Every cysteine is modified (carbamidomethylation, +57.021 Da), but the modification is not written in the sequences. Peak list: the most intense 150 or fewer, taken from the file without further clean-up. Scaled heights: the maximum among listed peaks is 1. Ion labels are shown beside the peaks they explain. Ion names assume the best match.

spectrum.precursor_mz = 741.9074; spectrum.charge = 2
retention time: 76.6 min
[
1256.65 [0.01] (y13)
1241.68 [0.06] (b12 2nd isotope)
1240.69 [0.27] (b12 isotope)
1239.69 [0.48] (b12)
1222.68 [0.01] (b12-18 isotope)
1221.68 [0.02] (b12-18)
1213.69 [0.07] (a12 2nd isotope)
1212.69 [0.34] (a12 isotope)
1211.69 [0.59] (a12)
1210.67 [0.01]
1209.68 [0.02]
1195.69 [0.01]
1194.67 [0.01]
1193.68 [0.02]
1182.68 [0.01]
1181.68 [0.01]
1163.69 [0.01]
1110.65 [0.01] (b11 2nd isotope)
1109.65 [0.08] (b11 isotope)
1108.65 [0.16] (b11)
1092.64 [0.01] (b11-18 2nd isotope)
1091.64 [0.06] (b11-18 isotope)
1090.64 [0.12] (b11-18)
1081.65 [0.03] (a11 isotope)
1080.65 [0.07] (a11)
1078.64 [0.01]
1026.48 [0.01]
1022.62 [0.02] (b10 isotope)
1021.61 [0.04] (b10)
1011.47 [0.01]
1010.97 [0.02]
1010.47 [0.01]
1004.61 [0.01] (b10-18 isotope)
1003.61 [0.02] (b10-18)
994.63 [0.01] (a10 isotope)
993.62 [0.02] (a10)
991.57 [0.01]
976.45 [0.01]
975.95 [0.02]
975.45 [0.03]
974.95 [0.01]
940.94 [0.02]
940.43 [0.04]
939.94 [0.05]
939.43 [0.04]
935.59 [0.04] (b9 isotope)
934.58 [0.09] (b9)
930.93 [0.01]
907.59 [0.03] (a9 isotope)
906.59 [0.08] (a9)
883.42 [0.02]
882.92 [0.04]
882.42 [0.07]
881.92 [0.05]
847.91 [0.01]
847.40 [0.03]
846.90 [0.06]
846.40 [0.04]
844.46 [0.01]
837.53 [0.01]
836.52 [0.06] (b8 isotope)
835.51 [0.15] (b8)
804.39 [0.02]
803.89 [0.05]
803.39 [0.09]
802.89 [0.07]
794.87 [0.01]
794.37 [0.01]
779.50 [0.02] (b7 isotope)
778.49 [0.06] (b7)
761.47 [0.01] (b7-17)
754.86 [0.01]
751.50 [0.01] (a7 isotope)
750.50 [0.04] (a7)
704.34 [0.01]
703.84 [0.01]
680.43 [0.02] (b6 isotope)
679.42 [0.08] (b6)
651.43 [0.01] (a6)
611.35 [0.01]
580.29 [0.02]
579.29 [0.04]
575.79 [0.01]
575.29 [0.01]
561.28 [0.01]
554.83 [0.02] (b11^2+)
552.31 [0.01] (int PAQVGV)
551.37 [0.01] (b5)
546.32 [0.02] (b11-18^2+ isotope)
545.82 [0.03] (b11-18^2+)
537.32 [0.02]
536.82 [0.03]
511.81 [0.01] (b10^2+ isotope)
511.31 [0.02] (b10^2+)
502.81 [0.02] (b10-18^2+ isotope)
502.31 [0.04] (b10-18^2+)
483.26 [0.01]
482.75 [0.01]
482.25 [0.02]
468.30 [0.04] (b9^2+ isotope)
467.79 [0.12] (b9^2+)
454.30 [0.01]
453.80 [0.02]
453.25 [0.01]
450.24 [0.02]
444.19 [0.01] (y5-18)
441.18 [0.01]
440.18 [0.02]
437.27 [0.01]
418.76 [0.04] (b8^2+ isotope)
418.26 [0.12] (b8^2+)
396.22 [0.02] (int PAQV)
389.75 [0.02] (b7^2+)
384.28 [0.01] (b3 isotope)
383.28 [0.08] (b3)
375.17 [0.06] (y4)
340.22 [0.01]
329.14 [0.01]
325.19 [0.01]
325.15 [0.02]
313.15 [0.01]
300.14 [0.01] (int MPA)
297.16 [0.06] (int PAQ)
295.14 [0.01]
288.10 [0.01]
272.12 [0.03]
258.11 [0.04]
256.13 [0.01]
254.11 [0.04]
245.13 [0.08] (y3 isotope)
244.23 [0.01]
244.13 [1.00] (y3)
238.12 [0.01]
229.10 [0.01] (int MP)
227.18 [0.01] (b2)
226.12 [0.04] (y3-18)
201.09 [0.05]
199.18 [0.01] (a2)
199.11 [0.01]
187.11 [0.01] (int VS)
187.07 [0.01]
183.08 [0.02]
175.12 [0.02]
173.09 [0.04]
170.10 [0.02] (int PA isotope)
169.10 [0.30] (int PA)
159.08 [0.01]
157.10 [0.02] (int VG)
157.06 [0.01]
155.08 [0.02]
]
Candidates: {"LLRPAQVGVSSMPAG": "almost certain, 99%"}
PTMs: none
Theoretical neutral mass: 1481.8024 Da
Mass error: -1.5 ppm
Explained intensity: 76%
Cleavages seen: 10 of 14
Source protein: Protein GrpE (grpE, Q5LWF4)
Taxon: Ruegeria pomeroyi
Measured neutral mass: 1481.800 Da

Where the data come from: The study's record names Alteromonas macleodii and Ruegeria pomeroyi DSS-3. Sample details: strain: DSS-3; material: cells; medium: acetate. Cleavage enzyme: trypsin. Analysis was carried out on Orbitrap Fusion.